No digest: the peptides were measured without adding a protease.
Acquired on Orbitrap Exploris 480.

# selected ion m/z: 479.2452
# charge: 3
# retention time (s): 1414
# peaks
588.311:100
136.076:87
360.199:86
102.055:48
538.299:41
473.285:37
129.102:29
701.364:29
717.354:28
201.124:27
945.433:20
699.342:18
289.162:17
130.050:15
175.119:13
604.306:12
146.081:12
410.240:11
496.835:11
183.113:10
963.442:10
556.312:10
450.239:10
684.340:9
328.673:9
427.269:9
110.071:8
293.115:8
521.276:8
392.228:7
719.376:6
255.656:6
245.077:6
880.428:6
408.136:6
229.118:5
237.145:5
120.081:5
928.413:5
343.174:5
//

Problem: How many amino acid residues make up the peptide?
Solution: 12 amino acid residues.

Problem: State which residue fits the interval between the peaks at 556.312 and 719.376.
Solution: Difference 163.064, in line with tyrosine (Y) (residue mass 163.063).

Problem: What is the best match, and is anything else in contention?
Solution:
1. EVKAQYEDIANR, probability 0.99

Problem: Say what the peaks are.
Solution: 102.06 a1, 136.08 Y immonium, 175.12 y1, 201.12 a2, 229.12 b2, 237.15 y4 2+, 245.08 ED internal, 289.16 y2, 293.12 YE internal, 343.17 y3-NH3, 360.20 y3, 410.24 b4-H2O, 427.27 VKAQ internal, 473.29 y4, 538.30 b5-H2O, 556.31 b5, 588.31 y5, 604.31 y10 2+, 699.34 y6-H2O, 701.36 b6-H2O, 717.35 y6, 719.38 b6, 880.43 y7, 945.43 b8-H2O, 963.44 b8

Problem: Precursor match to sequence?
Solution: +2.4 ppm, based on a calculated m/z of 479.2440.

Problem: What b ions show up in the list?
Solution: b2, b5, b6 and b8.

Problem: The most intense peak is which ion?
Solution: The identity of the m/z 588.311 peak is y5: the last 5 residues (DIANR), charge 1+.